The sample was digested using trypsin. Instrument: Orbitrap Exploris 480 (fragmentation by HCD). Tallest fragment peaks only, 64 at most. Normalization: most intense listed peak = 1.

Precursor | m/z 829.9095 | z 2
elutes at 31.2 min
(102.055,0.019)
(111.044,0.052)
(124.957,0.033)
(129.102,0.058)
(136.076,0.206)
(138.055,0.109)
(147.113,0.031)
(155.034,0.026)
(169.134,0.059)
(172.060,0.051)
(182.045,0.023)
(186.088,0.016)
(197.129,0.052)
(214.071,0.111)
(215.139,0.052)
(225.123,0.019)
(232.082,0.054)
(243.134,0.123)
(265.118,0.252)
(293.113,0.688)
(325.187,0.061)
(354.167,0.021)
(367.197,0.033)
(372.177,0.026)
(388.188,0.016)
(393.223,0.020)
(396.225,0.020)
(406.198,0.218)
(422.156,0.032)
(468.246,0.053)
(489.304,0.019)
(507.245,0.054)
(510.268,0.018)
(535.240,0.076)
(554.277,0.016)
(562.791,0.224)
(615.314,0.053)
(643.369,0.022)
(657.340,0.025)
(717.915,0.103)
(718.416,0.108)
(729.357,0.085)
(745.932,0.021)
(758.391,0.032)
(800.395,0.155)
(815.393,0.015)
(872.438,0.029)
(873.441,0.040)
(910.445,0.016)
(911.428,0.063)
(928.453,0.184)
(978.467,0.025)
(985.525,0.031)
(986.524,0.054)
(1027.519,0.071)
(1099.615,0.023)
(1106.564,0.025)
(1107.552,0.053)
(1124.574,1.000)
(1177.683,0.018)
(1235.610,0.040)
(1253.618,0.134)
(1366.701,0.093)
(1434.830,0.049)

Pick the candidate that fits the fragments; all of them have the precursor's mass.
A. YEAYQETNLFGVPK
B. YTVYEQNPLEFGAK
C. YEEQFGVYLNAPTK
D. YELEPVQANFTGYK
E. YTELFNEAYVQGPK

YELEPVQANFTGYK, listed as D.

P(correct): 99%
Marked peaks:
mz,ion
102.055,imm. E
129.102,y1-H2O
136.076,imm. Y
147.113,y1
169.134,PV-CO internal
186.088,AN internal
197.129,PV internal
215.139,EL-CO internal
225.123,EL-H2O internal
243.134,EL internal
265.118,a2
293.113,b2
325.187,PVQ internal
354.167,ELE-H2O internal
367.197,y3
372.177,ELE internal
388.188,b3-H2O
396.225,PVQA internal
406.198,b3
468.246,y4
507.245,a4
510.268,PVQAN internal
535.240,b4
554.277,y10-NH3++
562.791,y10++
615.314,y5
657.340,PVQANF internal
729.357,y6
800.395,y7
910.445,y8-H2O
911.428,y8-NH3
928.453,y8
1027.519,y9
1106.564,y10-H2O
1107.552,y10-NH3
1124.574,y10
1235.610,y11-H2O
1253.618,y11
1366.701,y12